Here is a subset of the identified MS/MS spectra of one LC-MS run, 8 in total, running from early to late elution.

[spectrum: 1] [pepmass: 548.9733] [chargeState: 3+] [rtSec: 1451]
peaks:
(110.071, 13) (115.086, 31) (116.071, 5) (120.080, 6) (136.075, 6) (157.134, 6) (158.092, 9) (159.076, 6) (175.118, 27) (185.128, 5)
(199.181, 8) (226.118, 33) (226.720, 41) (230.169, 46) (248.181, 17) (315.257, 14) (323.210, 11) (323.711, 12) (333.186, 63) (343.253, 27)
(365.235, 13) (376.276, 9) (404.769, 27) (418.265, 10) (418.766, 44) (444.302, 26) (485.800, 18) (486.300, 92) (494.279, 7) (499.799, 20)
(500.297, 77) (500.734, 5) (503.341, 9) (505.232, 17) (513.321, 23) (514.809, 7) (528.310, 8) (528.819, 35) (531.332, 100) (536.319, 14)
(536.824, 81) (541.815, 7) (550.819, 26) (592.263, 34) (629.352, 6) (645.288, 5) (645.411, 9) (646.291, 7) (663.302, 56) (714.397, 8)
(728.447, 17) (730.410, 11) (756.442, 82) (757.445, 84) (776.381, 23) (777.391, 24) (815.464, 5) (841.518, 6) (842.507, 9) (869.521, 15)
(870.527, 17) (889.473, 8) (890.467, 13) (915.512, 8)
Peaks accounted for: [(158.092, "y1-NH3"), (175.118, "y1"), (230.169, "tag ion"), (315.257, "a1"), (333.186, "y3"), (343.253, "b1"), (444.302, "b2"), (503.341, "a3"), (505.232, "y5"), (513.321, "b3-H2O"), (531.332, "b3"), (592.263, "y6"), (645.288, "y7-H2O"), (663.302, "y7"), (728.447, "a5"), (756.442, "b5"), (776.381, "y8"), (841.518, "a6"), (869.521, "b6"), (889.473, "y9")]
Match: (tmt)-LTSPQLLASGDGTR
Conf.: very high, 99%
Elemental formula: C67[13C]4H122N19[15N]O24
Calculated monoisotopic mass: 1643.9045 Da
Observed mass: 1643.898 Da
Order not shown by the fragments: P4-Q5, G10-D11, G12-T13

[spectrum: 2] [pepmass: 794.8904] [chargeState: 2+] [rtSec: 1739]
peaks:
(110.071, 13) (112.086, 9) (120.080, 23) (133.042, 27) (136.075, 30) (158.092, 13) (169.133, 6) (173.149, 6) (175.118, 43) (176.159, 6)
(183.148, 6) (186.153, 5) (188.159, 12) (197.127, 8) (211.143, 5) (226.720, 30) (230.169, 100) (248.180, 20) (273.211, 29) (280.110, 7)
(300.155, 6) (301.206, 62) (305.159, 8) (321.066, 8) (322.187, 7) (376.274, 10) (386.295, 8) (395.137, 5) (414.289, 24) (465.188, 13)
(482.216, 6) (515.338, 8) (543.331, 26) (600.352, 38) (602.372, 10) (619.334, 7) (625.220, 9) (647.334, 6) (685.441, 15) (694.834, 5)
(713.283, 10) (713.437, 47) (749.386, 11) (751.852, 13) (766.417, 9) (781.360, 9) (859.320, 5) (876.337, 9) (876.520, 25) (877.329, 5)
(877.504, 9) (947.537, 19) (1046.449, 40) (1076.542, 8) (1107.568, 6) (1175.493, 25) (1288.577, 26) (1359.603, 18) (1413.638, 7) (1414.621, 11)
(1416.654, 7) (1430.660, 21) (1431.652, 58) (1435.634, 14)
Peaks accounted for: [(112.086, "R-NH3 immonium"), (120.080, "F immonium"), (133.042, "C(cam) immonium"), (136.075, "Y immonium"), (158.092, "y1-NH3"), (175.118, "y1"), (230.169, "tag ion"), (273.211, "a1"), (300.155, "int(LEG)"), (301.206, "b1"), (305.159, "y2-NH3"), (321.066, "int(C(cam)C(cam))"), (322.187, "y2"), (386.295, "a2"), (395.137, "int(YAC(cam))"), (414.289, "b2"), (465.188, "y3-NH3"), (482.216, "y3"), (515.338, "a3"), (543.331, "b3"), (600.352, "b4"), (625.220, "y4-NH3"), (685.441, "a5"), (713.283, "y5"), (713.437, "b5"), (859.320, "y6-NH3"), (947.537, "b7"), (1046.449, "y8"), (1107.568, "b8"), (1175.493, "y9"), (1288.577, "y10")]
Match: (tmt)-ALEGIYAC(cam)C(cam)FR
Conf.: very high, 99%
Elemental formula: C67[13C]4H110N17[15N]O19S2
Calculated monoisotopic mass: 1587.7741 Da
Observed mass: 1587.766 Da
Order not shown by the fragments: none

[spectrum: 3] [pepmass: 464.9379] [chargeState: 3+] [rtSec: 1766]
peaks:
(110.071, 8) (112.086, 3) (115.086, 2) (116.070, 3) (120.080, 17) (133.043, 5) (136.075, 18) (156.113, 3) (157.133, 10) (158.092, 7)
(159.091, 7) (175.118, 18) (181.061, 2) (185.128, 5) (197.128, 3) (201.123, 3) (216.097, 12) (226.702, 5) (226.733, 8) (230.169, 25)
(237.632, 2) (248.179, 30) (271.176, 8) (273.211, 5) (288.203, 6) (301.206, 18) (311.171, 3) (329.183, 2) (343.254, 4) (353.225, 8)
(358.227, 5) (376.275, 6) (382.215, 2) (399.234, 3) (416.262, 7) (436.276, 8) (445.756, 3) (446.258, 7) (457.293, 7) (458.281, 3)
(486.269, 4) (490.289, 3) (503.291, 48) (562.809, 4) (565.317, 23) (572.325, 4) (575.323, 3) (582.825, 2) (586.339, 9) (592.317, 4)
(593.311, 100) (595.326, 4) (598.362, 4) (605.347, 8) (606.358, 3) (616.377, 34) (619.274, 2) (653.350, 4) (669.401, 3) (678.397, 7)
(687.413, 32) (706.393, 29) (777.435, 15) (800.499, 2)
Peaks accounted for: [(112.086, "R-NH3 immonium"), (136.075, "Y immonium"), (157.133, "int(IA-CO)"), (158.092, "y1-NH3"), (175.118, "y1"), (185.128, "int(IA)"), (201.123, "int(LS)"), (216.097, "int(SQ)"), (230.169, "tag ion"), (271.176, "y2-NH3"), (273.211, "a1"), (288.203, "y2"), (301.206, "b1"), (311.171, "int(LSQ-H2O)"), (329.183, "int(LSQ)"), (399.234, "y3-NH3"), (416.262, "y3"), (436.276, "a2"), (446.258, "b2-H2O"), (486.269, "y4-NH3"), (503.291, "y4"), (565.317, "a3"), (593.311, "b3"), (598.362, "y5-H2O"), (616.377, "y5"), (669.401, "y6-H2O"), (678.397, "a4"), (687.413, "y6"), (706.393, "b4"), (777.435, "b5"), (800.499, "y7")]
Match: (tmt)-AYEIALSQIR
Conf.: very high, 99%
Elemental formula: C60[13C]4H106N15[15N]O18
Calculated monoisotopic mass: 1391.7976 Da
Observed mass: 1391.792 Da
Order not shown by the fragments: Y2-E3

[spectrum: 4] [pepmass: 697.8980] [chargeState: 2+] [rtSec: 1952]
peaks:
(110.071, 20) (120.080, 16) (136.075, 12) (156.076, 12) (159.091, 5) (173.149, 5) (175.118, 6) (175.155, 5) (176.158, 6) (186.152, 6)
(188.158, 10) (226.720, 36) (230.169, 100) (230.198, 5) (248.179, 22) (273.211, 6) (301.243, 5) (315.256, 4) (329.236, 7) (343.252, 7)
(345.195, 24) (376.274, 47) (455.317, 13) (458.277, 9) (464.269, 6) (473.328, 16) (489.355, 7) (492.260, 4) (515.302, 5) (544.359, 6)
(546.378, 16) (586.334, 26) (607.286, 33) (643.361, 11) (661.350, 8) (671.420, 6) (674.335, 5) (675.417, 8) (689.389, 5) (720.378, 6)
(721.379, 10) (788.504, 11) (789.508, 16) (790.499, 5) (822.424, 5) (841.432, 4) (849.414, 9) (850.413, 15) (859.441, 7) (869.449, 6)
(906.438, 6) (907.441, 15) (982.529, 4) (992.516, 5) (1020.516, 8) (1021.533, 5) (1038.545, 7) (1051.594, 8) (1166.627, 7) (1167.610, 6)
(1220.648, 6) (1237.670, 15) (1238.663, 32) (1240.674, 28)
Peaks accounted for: [(120.080, "F immonium"), (230.169, "tag ion"), (345.195, "b1"), (376.274, "y1"), (464.269, "a2"), (489.355, "y2"), (492.260, "b2"), (546.378, "y3"), (607.286, "b3"), (675.417, "y4"), (689.389, "prec-NH3++"), (720.378, "b4"), (788.504, "y5"), (849.414, "b5"), (906.438, "b6")]
Match: (tmt)-DFDLEGLK(tmt)
Conf.: very high, 99%
Elemental formula: C58[13C]8H105N11[15N]2O19
Calculated monoisotopic mass: 1393.7859 Da
Observed mass: 1393.781 Da
Order not shown by the fragments: none

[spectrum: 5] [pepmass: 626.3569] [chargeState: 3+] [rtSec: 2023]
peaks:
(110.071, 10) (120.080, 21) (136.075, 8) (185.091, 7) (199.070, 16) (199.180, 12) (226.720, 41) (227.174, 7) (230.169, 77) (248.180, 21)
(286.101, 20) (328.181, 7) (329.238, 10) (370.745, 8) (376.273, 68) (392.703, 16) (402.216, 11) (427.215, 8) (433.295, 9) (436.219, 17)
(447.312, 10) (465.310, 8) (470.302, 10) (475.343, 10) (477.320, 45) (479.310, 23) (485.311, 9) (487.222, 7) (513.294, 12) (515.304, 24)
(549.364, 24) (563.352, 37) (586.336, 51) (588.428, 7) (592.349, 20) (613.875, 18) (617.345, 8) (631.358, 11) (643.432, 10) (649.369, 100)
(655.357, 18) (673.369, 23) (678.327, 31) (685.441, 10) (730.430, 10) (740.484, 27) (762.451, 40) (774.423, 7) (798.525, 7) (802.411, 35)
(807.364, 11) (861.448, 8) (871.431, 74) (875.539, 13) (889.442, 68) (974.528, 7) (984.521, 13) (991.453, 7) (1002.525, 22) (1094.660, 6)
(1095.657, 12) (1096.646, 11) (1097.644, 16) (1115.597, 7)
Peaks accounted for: [(199.180, "int(IL-CO)"), (227.174, "int(IL)"), (230.169, "tag ion"), (376.273, "y1"), (402.216, "b2"), (477.320, "y2"), (515.304, "b3"), (586.336, "b4"), (592.349, "y3"), (631.358, "y4-H2O"), (649.369, "y4"), (655.357, "b5-H2O"), (673.369, "b5"), (762.451, "y5"), (774.423, "a6"), (802.411, "b6"), (861.448, "a7"), (871.431, "b7-H2O"), (875.539, "y6"), (889.442, "b7"), (974.528, "a8"), (984.521, "b8-H2O"), (1002.525, "b8")]
Match: (tmt)-GDLASESILLGDTK(tmt)
Conf.: very high, 99%
Elemental formula: C76[13C]8H143N17[15N]2O28
Calculated monoisotopic mass: 1876.0559 Da
Observed mass: 1876.049 Da
Order not shown by the fragments: G1-D2

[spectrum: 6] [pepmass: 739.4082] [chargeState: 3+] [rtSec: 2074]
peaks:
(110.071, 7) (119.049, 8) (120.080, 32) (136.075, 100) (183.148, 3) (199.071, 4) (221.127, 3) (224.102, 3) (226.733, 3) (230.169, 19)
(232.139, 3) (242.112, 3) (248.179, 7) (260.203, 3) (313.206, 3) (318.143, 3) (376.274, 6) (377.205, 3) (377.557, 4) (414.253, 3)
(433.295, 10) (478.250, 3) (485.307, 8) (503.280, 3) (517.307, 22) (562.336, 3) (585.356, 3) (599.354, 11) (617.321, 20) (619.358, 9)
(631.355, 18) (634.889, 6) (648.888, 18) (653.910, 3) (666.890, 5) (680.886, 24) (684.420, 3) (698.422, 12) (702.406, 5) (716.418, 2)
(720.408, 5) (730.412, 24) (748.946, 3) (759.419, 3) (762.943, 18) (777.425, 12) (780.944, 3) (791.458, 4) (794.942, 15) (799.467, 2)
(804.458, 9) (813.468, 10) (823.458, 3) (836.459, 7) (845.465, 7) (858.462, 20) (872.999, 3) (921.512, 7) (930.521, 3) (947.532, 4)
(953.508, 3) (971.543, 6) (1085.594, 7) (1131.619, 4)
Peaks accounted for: [(224.102, "int(PSG-H2O)"), (230.169, "tag ion"), (242.112, "int(PSG)"), (376.274, "y1"), (433.295, "y2"), (503.280, "b2"), (562.336, "y3"), (617.321, "b3"), (619.358, "y4"), (702.406, "a4"), (720.408, "y5"), (730.412, "b4"), (759.419, "y6-H2O"), (777.425, "y6"), (858.462, "b5"), (947.532, "y8"), (971.543, "b6"), (1085.594, "b7"), (1131.619, "y10")]
Match: (tmt)-SWNIQINPSGLGTGEGK(tmt)
Conf.: high, 90%
Elemental formula: C92[13C]8H160N24[15N]2O30
Calculated monoisotopic mass: 2215.2003 Da
Observed mass: 2215.203 Da
Order not shown by the fragments: S1-W2, P8-S9, G10-L11

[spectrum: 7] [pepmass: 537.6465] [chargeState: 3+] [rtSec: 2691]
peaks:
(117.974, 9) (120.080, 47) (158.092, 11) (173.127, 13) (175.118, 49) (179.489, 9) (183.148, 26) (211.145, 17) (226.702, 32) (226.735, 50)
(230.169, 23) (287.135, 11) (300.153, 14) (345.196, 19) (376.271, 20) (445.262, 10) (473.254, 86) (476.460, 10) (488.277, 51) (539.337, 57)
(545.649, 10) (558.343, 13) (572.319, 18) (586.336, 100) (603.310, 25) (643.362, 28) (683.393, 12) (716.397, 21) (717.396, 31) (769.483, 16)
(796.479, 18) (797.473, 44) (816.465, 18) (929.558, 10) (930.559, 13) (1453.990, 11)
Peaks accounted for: [(158.092, "y1-NH3"), (175.118, "y1"), (183.148, "int(LP-CO)"), (211.145, "int(LP)"), (230.169, "tag ion"), (287.135, "y2-NH3"), (300.153, "int(LDA)"), (345.196, "b1"), (445.262, "a2"), (473.254, "b2"), (488.277, "y4"), (558.343, "a3"), (586.336, "b3"), (603.310, "y5"), (683.393, "b4"), (716.397, "y6"), (796.479, "b5")]
Match: (tmt)-DQLPLVLDALER
Conf.: very high, 99%
Elemental formula: C69[13C]4H124N17[15N]O22
Calculated monoisotopic mass: 1609.9242 Da
Observed mass: 1609.918 Da
Order not shown by the fragments: A9-E11

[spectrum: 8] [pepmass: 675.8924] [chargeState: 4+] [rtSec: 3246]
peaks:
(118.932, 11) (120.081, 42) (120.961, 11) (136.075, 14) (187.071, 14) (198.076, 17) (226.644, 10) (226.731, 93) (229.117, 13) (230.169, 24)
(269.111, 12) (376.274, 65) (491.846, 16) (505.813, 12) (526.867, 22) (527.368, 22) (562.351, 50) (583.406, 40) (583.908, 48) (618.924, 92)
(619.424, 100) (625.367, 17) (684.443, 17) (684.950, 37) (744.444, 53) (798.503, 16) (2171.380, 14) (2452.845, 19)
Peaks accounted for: [(230.169, "tag ion"), (376.274, "y1"), (526.867, "b6++"), (527.368, "b6++ iso1"), (562.351, "y2"), (583.406, "b7++"), (583.908, "b7++ iso1"), (618.924, "b8++"), (619.424, "b8++ iso1"), (684.443, "b9++"), (798.503, "b11++")]
Match: (tmt)-IK(tmt)PLAALAMIDEGELDWK(tmt)
Conf.: high, 90%
Elemental formula: C116[13C]12H209N24[15N]3O33S
Calculated monoisotopic mass: 2699.5540 Da
Observed mass: 2699.540 Da
Order not shown by the fragments: I1-A6, I10-D11, E12-D16

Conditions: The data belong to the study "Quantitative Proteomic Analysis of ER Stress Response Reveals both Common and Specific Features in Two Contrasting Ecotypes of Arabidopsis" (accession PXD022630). The sample was taken from Arabidopsis thaliana. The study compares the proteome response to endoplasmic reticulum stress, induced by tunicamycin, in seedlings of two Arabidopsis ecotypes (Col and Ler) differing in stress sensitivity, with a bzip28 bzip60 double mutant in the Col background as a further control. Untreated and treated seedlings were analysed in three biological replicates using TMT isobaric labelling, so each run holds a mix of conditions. Recorded for this sample: material: whole seedlings. The protein sample was treated with trypsin for digestion. The spectra come from Q Exactive, and fragmentation was by HCD.